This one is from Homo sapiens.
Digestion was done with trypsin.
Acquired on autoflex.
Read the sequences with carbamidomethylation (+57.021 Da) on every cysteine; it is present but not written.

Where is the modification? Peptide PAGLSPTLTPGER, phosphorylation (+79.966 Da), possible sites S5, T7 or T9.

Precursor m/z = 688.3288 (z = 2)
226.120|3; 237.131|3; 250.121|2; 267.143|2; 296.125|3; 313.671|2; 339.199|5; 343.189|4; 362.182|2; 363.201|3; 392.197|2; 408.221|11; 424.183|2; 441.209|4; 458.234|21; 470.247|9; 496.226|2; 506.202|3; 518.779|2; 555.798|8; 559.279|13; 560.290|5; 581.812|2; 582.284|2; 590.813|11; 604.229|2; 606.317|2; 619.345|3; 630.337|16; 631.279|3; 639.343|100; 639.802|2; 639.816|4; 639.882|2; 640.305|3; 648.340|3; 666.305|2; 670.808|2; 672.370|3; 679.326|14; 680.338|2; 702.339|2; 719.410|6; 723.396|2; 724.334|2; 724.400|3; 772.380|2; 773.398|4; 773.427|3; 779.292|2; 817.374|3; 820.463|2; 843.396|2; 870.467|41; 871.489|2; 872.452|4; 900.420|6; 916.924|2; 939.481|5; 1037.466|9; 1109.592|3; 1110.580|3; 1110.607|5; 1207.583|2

b5 at 506.202, y7 at 773.427 and y8 at 870.467 will fit S5 but will not fit T7. y5 at 559.279, y6 at 672.370 and y8 at 870.467 can be explained by S5 but not by T9. Modified at S5: PAGLS(ph)PTLTPGER.

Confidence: 99%
Assignments: 226.12 b3, 339.20 b4, 408.22 b5-H3PO4, 441.21 y4-NH3, 458.23 y4, 470.25 y9-H3PO4 2+, 506.20 b5, 559.28 y5, 590.81 y12-H3PO4 2+, 606.32 b7-H3PO4, 639.34 precursor-H3PO4 2+, 639.80 y12 2+, 640.31 y12 2+ isotope, 672.37 y6, 679.33 precursor-H2O 2+, 719.41 b8-H3PO4, 773.43 y7, 817.37 b8, 820.46 b9-H3PO4, 870.47 y8, 900.42 b9-H2O, 939.48 y9-H3PO4, 1037.47 y9, 1109.59 y11-H3PO4, 1207.58 y11